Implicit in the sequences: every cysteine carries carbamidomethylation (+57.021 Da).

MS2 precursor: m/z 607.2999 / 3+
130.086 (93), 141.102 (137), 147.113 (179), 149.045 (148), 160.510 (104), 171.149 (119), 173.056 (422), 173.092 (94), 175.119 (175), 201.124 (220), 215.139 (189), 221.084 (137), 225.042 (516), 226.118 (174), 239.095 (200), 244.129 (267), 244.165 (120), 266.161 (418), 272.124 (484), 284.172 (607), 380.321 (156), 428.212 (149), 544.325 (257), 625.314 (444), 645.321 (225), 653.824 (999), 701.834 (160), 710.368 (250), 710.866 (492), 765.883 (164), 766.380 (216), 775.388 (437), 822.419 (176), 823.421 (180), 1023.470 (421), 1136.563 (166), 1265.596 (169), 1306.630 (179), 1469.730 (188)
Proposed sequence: DGVELGPSDKYDFLHK
Match confidence: confident, 99%
Monoisotopic mass: 1818.8788 Da | Precursor mass error: -0.5 ppm | Matched intensity: 52% | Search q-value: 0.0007 | Protein match: Obscurin (Obscn, A2AAJ9) | Organism: Mus musculus | Order not shown by the fragments: D1-G2, P7-K10, Y11-D12, F13-L14
Ion assignments: 130.09 (y1-NH3), 147.11 (y1), 173.06 (b2), 244.13 (a3), 266.16 (y2-H2O), 272.12 (b3), 284.17 (y2), 428.21 (int. PSDK), 544.33 (y4), 625.31 (y10(2+)), 653.82 (y11(2+)), 710.37 (y12(2+)), 765.88 (y13-H2O(2+)), 766.38 (y13-NH3(2+)), 822.42 (y6), 823.42 (y6+i)

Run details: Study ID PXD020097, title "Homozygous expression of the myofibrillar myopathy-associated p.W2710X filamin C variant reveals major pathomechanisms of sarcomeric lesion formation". Origin (species): Mus musculus. Experimental condition: material: soleus muscle fiber sarcoplasm, laser-microdissected; extract: tryptic digest. Protease: trypsin. Acquired on Q Exactive.